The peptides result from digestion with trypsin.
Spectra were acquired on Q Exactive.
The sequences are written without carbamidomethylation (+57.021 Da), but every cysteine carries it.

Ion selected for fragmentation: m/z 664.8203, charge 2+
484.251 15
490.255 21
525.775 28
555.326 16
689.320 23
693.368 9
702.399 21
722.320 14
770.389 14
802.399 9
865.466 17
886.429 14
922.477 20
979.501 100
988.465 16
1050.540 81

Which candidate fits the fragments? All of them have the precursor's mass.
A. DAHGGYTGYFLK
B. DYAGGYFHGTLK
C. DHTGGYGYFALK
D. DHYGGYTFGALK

B = DYAGGYFHGTLK. b and y ions that find a matching peak: 0 for A, 8 for B, 0 for C and 0 for D.

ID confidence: confident, 99%
Fragment annotation:
490.255  y9++
525.775  y10++
555.326  y5
702.399  y6
865.466  y7
922.477  y8
979.501  y9
1050.540  y10